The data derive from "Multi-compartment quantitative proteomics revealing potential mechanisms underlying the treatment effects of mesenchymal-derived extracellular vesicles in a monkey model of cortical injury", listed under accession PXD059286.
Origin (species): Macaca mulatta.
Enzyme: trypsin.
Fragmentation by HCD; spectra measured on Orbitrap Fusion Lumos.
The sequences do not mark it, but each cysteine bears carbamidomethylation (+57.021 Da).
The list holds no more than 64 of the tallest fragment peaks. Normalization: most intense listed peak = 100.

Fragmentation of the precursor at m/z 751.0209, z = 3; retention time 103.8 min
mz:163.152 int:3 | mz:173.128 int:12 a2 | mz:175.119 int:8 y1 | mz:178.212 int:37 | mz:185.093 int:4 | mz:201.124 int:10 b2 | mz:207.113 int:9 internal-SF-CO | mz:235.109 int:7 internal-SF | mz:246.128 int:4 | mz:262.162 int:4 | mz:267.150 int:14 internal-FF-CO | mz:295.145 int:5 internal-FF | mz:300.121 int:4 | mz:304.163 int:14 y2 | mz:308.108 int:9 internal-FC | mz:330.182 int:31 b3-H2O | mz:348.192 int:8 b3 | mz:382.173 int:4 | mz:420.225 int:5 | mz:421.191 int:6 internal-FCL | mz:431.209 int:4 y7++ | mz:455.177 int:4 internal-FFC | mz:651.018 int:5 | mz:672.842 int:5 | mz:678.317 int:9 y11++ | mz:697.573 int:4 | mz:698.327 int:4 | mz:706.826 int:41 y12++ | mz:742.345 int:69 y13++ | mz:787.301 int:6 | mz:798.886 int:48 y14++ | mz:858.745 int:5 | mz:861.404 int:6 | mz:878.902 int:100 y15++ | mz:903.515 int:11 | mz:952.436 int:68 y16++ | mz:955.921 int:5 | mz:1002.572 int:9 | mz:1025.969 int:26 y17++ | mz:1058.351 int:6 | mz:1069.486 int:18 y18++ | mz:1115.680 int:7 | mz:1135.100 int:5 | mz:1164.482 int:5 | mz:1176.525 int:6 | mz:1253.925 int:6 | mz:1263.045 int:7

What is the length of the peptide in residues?
The peptide is 19 residues long.

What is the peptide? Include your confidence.
LSFFCLAGYTTESGRQEER (very strong, 99%)

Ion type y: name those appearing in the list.
y1, y2, y7, y11, y12, y13, y14, y15, y16, y17 and y18.

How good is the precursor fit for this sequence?
The calculated m/z is 751.0198, so the error is +1.5 ppm.